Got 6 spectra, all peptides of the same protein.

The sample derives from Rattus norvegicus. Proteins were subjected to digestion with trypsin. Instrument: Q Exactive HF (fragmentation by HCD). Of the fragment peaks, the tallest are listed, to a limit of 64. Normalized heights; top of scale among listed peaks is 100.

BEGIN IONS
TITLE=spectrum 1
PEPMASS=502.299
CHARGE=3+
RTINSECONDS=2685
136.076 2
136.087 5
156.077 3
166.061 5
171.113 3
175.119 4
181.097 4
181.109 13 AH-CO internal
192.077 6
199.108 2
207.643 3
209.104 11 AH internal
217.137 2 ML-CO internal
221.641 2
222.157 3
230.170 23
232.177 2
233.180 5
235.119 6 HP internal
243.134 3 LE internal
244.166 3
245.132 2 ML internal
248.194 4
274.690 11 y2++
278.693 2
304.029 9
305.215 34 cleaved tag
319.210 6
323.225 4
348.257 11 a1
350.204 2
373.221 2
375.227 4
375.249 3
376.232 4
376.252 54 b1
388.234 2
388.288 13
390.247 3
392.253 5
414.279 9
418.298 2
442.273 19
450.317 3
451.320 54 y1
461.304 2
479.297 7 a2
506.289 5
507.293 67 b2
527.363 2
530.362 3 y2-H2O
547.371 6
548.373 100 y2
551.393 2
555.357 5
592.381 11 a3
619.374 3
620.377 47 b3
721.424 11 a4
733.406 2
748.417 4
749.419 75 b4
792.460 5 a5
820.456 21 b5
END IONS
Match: [TMTpro]-AMLEAHPK[TMTpro]
Reliability: 99%

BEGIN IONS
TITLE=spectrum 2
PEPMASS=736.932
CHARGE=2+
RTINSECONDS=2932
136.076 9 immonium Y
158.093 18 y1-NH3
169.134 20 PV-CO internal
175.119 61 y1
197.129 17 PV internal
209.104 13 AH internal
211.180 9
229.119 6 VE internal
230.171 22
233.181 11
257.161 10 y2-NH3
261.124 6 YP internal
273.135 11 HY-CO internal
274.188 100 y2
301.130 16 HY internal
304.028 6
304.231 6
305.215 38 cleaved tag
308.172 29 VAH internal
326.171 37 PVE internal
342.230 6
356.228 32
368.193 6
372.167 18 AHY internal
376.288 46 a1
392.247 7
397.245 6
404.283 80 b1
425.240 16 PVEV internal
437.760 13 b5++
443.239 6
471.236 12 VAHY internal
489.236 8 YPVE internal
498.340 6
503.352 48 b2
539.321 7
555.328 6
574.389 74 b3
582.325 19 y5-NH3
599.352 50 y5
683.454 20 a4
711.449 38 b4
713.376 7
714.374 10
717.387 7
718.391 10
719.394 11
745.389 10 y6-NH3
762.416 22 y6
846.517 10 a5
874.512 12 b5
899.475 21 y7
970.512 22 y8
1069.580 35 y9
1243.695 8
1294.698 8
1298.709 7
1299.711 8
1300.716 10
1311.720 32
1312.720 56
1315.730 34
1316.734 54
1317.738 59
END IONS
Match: [TMTpro]-VVAHYPVEVR
Reliability: 99%

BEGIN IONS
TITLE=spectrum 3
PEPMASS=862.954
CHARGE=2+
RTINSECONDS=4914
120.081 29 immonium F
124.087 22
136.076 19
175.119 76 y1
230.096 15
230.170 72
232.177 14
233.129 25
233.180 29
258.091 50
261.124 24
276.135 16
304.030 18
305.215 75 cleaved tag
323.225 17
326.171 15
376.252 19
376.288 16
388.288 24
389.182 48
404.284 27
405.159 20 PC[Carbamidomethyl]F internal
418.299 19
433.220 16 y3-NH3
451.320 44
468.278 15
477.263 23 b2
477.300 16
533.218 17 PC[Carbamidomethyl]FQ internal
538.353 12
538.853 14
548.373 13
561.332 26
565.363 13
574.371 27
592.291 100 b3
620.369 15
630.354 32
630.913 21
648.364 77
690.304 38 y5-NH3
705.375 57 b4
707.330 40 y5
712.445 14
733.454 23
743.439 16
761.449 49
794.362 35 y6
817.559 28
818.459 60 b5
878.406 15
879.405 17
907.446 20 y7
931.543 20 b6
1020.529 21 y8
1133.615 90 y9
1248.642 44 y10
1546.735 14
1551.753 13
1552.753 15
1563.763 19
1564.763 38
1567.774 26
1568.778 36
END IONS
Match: [TMTpro]-GDDILLSPC[Carbamidomethyl]FQR
Reliability: 99%

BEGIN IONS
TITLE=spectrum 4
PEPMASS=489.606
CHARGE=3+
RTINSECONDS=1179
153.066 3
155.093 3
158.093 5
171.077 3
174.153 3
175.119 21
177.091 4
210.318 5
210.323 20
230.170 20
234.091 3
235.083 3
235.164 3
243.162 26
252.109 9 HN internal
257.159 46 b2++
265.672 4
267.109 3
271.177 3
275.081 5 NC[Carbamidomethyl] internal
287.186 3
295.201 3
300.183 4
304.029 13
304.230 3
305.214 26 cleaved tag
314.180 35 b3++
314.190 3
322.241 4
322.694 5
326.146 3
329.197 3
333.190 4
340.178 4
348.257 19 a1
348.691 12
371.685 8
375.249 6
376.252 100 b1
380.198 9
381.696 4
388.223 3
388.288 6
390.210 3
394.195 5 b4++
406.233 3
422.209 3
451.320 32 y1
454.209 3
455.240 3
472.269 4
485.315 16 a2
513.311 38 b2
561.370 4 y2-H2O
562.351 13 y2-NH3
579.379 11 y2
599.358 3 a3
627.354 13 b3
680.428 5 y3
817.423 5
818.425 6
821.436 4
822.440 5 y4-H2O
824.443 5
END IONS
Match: [TMTpro]-AHNC[Carbamidomethyl]TQK[TMTpro]
Reliability: 99%

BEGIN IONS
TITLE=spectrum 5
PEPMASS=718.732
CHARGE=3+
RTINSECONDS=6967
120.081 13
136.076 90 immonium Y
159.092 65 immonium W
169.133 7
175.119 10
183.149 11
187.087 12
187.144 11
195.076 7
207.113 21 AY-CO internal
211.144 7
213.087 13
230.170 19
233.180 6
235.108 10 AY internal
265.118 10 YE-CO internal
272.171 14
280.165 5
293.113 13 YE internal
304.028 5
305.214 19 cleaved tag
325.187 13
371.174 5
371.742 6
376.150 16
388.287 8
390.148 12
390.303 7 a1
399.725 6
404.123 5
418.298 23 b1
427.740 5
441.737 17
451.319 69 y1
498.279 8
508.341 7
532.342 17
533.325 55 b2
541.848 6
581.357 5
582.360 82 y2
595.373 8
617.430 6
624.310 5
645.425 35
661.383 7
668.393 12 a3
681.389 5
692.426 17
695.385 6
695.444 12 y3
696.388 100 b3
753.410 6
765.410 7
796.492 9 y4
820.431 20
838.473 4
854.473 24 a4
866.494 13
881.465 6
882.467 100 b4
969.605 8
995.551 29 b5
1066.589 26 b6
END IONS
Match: [TMTpro]-LDYWLAYETIMK[TMTpro]
Reliability: 99%
Another precursor seems to contribute: [TMTpro]-LNLPINIIGLAPLC[Carbamidomethyl]ENMPSGK[TMTpro] [z=4] - y2 508.341, b2 532.342, y3 595.373, b3 645.425, y4 692.426, b6 969.605

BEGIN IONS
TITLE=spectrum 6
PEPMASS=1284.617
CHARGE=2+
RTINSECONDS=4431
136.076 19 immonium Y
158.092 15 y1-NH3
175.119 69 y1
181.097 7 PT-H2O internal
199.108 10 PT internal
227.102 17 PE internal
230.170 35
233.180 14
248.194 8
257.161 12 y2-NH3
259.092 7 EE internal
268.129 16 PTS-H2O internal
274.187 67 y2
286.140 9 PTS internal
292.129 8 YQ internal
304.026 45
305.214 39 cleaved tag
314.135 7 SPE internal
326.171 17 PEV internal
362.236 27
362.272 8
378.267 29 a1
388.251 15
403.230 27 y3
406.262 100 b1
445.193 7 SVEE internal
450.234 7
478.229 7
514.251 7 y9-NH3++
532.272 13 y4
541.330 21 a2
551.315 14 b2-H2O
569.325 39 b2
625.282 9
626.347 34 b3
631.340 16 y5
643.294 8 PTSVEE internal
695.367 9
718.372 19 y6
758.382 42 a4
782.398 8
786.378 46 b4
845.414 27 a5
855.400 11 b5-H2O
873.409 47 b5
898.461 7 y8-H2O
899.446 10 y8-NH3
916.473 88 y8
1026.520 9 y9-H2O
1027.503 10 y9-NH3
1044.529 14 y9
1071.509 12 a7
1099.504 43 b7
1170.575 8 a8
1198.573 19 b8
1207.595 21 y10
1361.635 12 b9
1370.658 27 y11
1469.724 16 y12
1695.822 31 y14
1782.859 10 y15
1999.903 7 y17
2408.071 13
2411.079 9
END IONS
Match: [TMTpro]-TYGC[Carbamidomethyl]SPEVYYQPTSVEEVR
Reliability: 99%

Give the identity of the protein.
L-gulonolactone oxidase (Gulo, P10867).

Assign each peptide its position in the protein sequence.
TYGCSPEVYYQPTSVEEVR (16-34), AMLEAHPK (325-332), VVAHYPVEVR (333-342), GDDILLSPCFQR (346-357), LDYWLAYETIMK (377-388), AHNCTQK (399-405).

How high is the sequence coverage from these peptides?
Covered: 68 of 440 residues = 15%.